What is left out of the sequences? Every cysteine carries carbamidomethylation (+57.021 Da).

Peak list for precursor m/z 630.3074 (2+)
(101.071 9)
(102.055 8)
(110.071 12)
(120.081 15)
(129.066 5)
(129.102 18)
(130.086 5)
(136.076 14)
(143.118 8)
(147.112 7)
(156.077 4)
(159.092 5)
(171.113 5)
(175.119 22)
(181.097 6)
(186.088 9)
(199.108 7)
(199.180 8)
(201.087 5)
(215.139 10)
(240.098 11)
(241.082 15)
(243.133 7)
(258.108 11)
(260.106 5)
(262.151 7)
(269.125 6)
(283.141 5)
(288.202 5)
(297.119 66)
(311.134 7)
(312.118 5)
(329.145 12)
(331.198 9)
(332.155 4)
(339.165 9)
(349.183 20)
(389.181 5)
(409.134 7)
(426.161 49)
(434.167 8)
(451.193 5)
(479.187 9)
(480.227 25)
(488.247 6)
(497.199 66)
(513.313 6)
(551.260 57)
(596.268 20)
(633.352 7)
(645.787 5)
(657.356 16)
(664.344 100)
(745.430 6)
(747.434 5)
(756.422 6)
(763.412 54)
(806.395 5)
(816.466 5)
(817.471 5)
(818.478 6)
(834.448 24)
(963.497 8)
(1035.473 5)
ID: (pyro)-QGQEAVLAMSSR
Conf.: 0.99
Mods: cyclisation to pyroglutamate on the N-terminus; Chemical formula: C51H86N16O19S; Calculated mass: 1258.5976 Da; From protein: Splicing factor 3B subunit 3 (SF3B3, Q15393); Protein's organism: Homo sapiens; Residues the ladder does not order: Q1-Q3
Peak assignments:
(101.071 9) "imm Q"
(102.055 8) "imm E"
(110.071 12) "?"
(120.081 15) "?"
(129.066 5) "?"
(129.102 18) "?"
(130.086 5) "?"
(136.076 14) "?"
(143.118 8) "internal-AV-CO"
(147.112 7) "?"
(156.077 4) "?"
(159.092 5) "?"
(171.113 5) "internal-AV"
(175.119 22) "y1"
(181.097 6) "?"
(186.088 9) "internal-GQ"
(199.108 7) "?"
(199.180 8) "?"
(201.087 5) "internal-EA"
(215.139 10) "?"
(240.098 11) "internal-QE-H2O"
(241.082 15) "?"
(243.133 7) "?"
(258.108 11) "internal-QE"
(260.106 5) "?"
(262.151 7) "y2"
(269.125 6) "a3"
(283.141 5) "?"
(288.202 5) "?"
(297.119 66) "b3"
(311.134 7) "internal-QEA-H2O"
(312.118 5) "?"
(329.145 12) "internal-QEA"
(331.198 9) "?"
(332.155 4) "y3-NH3"
(339.165 9) "?"
(349.183 20) "y3"
(389.181 5) "?"
(409.134 7) "b4-NH3"
(426.161 49) "b4"
(434.167 8) "?"
(451.193 5) "?"
(479.187 9) "b5-H2O"
(480.227 25) "y4"
(488.247 6) "?"
(497.199 66) "b5"
(513.313 6) "?"
(551.260 57) "y5"
(596.268 20) "b6"
(633.352 7) "?"
(645.787 5) "?"
(657.356 16) "?"
(664.344 100) "y6"
(745.430 6) "?"
(747.434 5) "?"
(756.422 6) "?"
(763.412 54) "y7"
(806.395 5) "?"
(816.466 5) "?"
(817.471 5) "?"
(818.478 6) "?"
(834.448 24) "y8"
(963.497 8) "y9"
(1035.473 5) "?"

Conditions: Species of origin: Homo sapiens. Sample conditions: run type: fraction series; strain: Hep3B; material: cells; health: hepatocellular carcinoma; method: Q Exactive, data-dependent LC-MS/MS; fraction: fraction 2. Fragmented using HCD.